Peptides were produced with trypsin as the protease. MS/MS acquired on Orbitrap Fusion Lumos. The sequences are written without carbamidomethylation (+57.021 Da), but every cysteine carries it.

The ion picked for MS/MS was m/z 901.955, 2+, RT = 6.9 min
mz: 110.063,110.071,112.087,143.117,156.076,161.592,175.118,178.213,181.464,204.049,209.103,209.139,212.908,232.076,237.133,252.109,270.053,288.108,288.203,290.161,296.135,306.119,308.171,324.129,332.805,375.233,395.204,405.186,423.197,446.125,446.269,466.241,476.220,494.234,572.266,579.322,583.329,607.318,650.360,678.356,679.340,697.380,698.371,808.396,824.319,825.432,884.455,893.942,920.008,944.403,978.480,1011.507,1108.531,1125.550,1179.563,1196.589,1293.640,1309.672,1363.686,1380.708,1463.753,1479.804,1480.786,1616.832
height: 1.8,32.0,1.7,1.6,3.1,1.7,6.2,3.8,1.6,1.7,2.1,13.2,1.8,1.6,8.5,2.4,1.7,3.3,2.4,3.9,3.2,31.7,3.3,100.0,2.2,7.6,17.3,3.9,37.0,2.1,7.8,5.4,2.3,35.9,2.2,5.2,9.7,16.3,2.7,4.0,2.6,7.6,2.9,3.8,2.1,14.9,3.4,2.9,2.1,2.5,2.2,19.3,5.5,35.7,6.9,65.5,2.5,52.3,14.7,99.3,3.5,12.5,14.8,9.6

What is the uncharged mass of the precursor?
Using (m/z − 1.00728) × 2, the mass is 1801.895 Da.

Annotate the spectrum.
y1 175.118
y2 288.203
y3 375.233
y4 446.269
y5 583.329
y7 825.432
y8 1011.507
y9 1125.550
y10 1196.589
y11 1309.672
y12 1380.708
y14 1616.832
b3 324.129
b4 423.197
b5 494.234
b6 607.318
b7 678.356
b9 978.480
y7-17 808.396
y9-17 1108.531
y10-17 1179.563
y12-17 1363.686
b3-18 306.119
b4-18 405.186
b5-18 476.220
a3 296.135
a4 395.204
a5 466.241
a6 579.322
a7 650.360
int HA 209.103
int HV-28 209.139
int HV 237.133
int NH 252.109
int HVA 308.171
Imm-H 110.071
Imm-R-17 112.087

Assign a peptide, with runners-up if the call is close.
GEHVALANWQNHASLR (confidence 0.99)

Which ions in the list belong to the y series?
y1, y2, y3, y4, y5, y7, y8, y9, y10, y11, y12 and y14.